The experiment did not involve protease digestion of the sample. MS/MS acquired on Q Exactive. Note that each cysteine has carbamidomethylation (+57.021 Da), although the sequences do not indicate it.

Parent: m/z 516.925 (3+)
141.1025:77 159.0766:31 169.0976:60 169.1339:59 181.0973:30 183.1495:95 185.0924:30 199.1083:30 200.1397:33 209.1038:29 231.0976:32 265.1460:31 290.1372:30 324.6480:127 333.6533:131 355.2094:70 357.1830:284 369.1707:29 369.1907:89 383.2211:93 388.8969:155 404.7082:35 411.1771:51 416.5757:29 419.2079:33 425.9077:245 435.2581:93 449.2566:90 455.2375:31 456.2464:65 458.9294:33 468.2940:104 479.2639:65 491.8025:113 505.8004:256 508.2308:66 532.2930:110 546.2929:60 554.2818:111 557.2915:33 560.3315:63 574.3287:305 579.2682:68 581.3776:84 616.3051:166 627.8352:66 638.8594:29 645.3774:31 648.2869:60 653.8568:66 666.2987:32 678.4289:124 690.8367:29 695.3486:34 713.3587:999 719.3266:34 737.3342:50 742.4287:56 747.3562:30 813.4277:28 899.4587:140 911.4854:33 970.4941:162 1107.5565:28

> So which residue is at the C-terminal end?
It is aspartate (D).

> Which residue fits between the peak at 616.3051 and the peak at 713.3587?
Spacing 97.0536 -> proline (P), residue mass 97.0528.

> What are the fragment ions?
{"141.1025": "a2", "169.0976": "b2", "231.0976": "y2", "290.1372": "b5++", "355.2094": "int PTR", "357.1830": "y7++", "369.1707": "b7++", "411.1771": "int SWH", "508.2308": "int PSWH", "554.2818": "y11++", "579.2682": "b5", "616.3051": "y6", "666.2987": "int PSWHAS", "690.8367": "y13++", "695.3486": "y7-H2O", "713.3587": "y7", "719.3266": "b7-H2O", "737.3342": "b7", "899.4587": "y9", "970.4941": "y10", "1107.5565": "y11"}

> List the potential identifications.
APSWHASVPTRAGPD
Confidence: 0.99

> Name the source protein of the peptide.
Disintegrin and metalloproteinase domain-containing protein 15 (Adam15, O88839, Mus musculus), residues 180 to 194.

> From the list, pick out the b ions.
b2, b5 and b7.

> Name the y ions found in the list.
y2, y6, y7, y9, y10, y11 and y13.